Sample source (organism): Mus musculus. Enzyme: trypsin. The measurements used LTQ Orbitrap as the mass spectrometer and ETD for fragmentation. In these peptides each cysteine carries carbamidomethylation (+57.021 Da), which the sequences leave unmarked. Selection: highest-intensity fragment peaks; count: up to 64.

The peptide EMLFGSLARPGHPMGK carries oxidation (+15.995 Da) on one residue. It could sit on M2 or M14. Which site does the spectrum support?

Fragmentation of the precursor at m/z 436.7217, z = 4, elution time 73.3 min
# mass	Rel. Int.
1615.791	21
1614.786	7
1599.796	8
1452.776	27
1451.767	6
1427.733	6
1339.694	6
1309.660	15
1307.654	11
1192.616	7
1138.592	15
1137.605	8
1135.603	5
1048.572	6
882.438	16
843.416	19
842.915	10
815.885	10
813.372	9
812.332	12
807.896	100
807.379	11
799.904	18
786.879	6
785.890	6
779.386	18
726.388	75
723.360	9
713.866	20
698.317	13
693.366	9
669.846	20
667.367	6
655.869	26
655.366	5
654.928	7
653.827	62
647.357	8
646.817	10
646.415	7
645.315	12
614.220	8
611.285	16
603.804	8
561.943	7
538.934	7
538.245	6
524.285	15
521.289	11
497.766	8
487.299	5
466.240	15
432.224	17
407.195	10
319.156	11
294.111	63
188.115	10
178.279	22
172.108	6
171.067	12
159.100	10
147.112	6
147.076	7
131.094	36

Take c2+ at 294.111, c13++ at 713.866 and z14++ at 726.388: this evidence fits M2 and not M14. The modification sits at M2, so the peptide is EM(ox)LFGSLARPGHPMGK.

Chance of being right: 99%
Marked peaks:
| m/z | ion |
|---|---|
| 131.094 | z1+ |
| 147.076 | c1+ |
| 147.112 | y1+ |
| 188.115 | z2+ |
| 294.111 | c2+ |
| 319.156 | z3+ |
| 407.195 | c3+ |
| 432.224 | z8++ |
| 524.285 | z10++ |
| 538.934 | c15+++ |
| 611.285 | c5+ |
| 669.846 | z13++ |
| 698.317 | c6+ |
| 713.866 | c13++ |
| 723.360 | y7+ |
| 726.388 | z14++ |
| 779.386 | c14++ |
| 799.904 | z15++ |
| 807.896 | c15++ |
| 882.438 | c8+ |
| 1048.572 | z10+H+ |
| 1135.603 | z11+H+ |
| 1192.616 | c11+ |
| 1339.694 | z13+H+ |
| 1451.767 | z14+ |
| 1452.776 | z14+H+ |
| 1614.786 | c15+ |